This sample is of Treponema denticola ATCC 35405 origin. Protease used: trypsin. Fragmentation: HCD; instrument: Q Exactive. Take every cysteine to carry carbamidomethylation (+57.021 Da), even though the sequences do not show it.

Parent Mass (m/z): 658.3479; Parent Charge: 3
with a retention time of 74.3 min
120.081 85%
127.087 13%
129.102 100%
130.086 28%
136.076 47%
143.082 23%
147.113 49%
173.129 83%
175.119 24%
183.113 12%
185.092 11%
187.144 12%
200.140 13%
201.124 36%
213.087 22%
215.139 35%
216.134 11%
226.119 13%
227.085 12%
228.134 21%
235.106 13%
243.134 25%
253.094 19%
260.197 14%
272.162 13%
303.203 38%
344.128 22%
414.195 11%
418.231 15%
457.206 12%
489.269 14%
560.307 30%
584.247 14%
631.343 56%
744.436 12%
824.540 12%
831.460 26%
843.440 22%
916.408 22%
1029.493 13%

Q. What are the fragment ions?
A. y1 +K 147.113, y3 +GV 303.203, y4 +D 418.231, y5 +A 489.269, y6 +A 560.307, y7 +A 631.343, y8 +I 744.436, y9 +S 831.460, b2 +IE 243.134, b8 916.408, b9 +I 1029.493, y1-H2O 129.102, y1-NH3 130.086, a2 215.139, internal SIA 272.162, internal PDM 344.128

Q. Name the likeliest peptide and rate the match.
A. IEDSKPDMILSIAAADGVK, 99%

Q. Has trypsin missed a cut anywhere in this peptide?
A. No.

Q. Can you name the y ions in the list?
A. y1, y3, y4, y5, y6, y7, y8 and y9.

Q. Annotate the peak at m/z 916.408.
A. The m/z 916.408 peak is b8, meaning the first 8 residues (IEDSKPDM), charge 1+.